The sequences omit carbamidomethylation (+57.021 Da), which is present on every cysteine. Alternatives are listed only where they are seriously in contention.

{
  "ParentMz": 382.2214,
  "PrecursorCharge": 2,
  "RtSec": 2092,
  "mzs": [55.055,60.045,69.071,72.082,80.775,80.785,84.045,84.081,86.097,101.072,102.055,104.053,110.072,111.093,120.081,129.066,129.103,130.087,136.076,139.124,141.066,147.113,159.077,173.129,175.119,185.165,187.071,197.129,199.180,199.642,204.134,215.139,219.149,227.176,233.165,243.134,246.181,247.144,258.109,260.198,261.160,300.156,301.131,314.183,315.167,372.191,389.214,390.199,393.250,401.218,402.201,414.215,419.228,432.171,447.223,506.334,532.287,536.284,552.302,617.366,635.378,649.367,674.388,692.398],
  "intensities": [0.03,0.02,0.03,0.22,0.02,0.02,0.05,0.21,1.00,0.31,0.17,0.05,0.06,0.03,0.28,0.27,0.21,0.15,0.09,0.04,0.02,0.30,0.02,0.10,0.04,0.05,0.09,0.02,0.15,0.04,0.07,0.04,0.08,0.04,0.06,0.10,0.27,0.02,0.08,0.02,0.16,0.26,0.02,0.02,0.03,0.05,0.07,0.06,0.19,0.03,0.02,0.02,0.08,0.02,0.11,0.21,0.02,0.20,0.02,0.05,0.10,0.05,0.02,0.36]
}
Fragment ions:
72.08: imm(V)
84.05: imm(E-18)
84.08: imm(K-17)
86.10: imm(L/I)
101.07: a_2
102.06: imm(E)
120.08: imm(F)
129.07: b_2
129.10: y_1-18
130.09: y_1-17
147.11: y_1
159.08: internal GE-28
187.07: internal GE
215.14: internal EL-28
219.15: internal FV-28
233.17: internal LF-28
243.13: internal EL
246.18: y_2
247.14: internal FV
258.11: b_3
261.16: internal LF
300.16: internal GEL
372.19: internal ELF-18
390.20: internal ELF
393.25: y_3
447.22: internal GELF
506.33: y_4
617.37: y_5-18
635.38: y_5
674.39: y_6-18
692.40: y_6
What it could be:
1) AGELFVK (confidence 0.99)
Elemental formula: C36H58N8O10
Calculated mass: 762.4276 Da
Precursor error: +0.9 ppm
Explained intensity: 78%
Cleavages seen: 6 of 6
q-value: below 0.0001
Observed mass: 762.428 Da
Order not shown by the fragments: none

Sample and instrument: Conditions of this sample: organism: Treponema phagedenis; material: cell pellet. Protease: trypsin. Instrument: Q Exactive.